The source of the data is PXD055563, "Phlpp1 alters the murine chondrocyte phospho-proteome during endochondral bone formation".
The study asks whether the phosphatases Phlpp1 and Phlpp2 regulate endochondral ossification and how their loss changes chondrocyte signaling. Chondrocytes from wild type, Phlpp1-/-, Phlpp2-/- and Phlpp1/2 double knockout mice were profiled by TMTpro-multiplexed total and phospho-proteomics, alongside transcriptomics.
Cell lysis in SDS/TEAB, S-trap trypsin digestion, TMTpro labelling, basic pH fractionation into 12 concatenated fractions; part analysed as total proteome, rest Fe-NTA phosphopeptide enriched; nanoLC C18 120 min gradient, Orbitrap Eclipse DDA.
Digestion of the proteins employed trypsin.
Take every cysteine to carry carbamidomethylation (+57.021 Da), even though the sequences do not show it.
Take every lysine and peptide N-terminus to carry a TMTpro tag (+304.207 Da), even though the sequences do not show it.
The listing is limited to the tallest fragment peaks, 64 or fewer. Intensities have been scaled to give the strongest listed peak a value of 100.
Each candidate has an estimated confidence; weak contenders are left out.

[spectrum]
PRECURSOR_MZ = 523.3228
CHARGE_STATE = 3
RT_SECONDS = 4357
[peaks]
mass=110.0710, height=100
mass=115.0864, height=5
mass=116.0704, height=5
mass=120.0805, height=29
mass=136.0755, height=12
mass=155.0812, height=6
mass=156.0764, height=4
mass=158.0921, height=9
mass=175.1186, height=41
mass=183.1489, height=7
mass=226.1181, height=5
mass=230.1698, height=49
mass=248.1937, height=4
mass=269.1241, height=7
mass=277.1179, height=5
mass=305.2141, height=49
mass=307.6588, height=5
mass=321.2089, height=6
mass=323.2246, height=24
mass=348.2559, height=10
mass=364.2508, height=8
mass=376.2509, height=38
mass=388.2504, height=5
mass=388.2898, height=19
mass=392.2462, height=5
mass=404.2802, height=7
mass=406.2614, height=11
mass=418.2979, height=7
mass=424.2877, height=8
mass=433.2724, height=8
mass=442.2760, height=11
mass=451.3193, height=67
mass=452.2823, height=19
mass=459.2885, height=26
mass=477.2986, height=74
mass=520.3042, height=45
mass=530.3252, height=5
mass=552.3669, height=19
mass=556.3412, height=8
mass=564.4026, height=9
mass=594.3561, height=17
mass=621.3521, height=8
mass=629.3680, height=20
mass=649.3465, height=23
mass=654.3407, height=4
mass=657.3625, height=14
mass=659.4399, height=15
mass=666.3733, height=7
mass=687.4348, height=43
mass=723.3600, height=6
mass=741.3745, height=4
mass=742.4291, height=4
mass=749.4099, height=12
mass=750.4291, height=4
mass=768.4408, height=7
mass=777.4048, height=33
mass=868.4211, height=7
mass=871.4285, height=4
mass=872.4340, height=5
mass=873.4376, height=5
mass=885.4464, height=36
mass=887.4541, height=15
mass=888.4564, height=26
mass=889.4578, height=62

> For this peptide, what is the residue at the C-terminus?
It is lysine (K).

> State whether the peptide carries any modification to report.
No modifications to list.

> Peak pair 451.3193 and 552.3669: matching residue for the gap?
The gap amounts to 101.0476; the matching residue is threonine (T) at residue mass 101.0477.

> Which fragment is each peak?
451.3193 (y1) | 552.3669 (y2) | 768.4408 (y4) | 376.2509 (b1) | 477.2986 (b2) | 687.4348 (b4) | 750.4291 (y4-H2O) | 459.2885 (b2-H2O) | 556.3412 (b3-H2O) | 348.2559 (a1) | 659.4399 (a4) | 305.2141 (intact tag)

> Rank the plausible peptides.
#1 ATPILSETK: 0.99

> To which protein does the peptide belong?
DNA mismatch repair protein Msh6 (Msh6, P54276), residues 325 to 333.

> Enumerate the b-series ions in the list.
b1, b2 and b4.

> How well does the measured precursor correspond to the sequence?
The computed m/z is 523.3232; the error is therefore -0.8 ppm.